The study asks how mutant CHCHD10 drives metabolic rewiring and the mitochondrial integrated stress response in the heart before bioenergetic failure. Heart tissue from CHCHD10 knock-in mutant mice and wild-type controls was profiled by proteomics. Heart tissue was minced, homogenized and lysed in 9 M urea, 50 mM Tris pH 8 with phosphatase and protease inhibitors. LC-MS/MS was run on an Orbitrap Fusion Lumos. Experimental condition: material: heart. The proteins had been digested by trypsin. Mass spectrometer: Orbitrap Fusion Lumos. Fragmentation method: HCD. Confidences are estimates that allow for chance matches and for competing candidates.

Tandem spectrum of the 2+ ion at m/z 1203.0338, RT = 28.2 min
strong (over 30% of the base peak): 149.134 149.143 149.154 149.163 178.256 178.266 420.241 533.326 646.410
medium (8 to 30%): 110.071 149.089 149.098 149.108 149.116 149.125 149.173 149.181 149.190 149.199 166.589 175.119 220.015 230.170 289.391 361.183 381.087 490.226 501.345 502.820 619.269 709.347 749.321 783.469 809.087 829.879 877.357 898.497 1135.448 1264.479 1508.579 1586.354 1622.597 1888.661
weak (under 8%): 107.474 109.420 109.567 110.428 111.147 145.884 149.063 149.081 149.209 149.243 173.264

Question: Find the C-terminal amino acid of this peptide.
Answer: It is arginine (R).

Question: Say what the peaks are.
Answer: y1 +R = 175.119; y3 +GQ[+0.9840] = 361.183; y4 +E = 490.226; y5 +E = 619.269; y7 +EE = 877.357; y9 +EE = 1135.448; y10 +E = 1264.479; y13 +DQD = 1622.597; b1 +[+304.2071]-D = 420.241; b2 +L = 533.326; b3 +I = 646.410; b4 +H = 783.469; b5 +D = 898.497; H immonium = 110.071

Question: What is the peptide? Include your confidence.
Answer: [+304.2071]-DLIHDQDEEEEEEEGQ[+0.9840]R (prob. 95%)